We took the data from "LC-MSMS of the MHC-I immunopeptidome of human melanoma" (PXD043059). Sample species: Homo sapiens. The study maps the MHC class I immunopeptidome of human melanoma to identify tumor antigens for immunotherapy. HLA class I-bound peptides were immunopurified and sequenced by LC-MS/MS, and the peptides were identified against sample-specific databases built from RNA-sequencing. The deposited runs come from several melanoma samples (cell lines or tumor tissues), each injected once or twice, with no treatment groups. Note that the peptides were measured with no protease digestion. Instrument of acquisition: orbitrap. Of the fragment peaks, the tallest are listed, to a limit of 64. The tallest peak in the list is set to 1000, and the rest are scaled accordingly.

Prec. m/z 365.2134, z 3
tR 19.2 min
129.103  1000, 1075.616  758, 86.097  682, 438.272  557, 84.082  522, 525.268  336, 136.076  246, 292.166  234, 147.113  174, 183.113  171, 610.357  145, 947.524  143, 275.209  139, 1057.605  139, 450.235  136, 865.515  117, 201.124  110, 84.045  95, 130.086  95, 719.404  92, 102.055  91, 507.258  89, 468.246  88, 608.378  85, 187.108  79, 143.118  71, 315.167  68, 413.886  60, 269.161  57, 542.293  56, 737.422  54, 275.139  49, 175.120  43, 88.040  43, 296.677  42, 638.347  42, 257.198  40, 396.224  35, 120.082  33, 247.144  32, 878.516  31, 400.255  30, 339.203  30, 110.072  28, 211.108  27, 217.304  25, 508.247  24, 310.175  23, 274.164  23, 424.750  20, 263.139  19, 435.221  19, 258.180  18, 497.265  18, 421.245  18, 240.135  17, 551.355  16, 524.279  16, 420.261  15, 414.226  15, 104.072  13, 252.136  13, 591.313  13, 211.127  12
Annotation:
y1 +K	147.113
y2 +K	275.209
y3 +Y	438.272
y4 +I	551.355
b3 +KEG	315.167
b8	947.524
y1-H2O	129.103
y1-NH3	130.086
y2-H2O	257.198
y2-NH3	258.180
y3-H2O	420.261
y3-NH3	421.245
y3-NH3(2+)	211.127
b2-H2O	240.135
b5-H2O	525.268
b5-H2O(2+)	263.139
b6-H2O	638.347
E-H2O immonium	84.045
K-NH3 immonium	84.082
L/I immonium	86.097
D immonium	88.040
E immonium	102.055
Y immonium	136.076
Matches:
1. KEGLDIYKK (98%)
Modifications: none | Formula: C50H84N12O15 | Theoretical neutral mass: 1092.6179 Da | Intensity explained: 58% | Backbone bonds with an ion: 5 of 8 | Protein: Phosphatidylinositol-binding clathrin assembly protein (PICALM, Q13492) | Protein positions: 231-239 | Protein's organism: Homo sapiens | Measured neutral mass: 1092.618 Da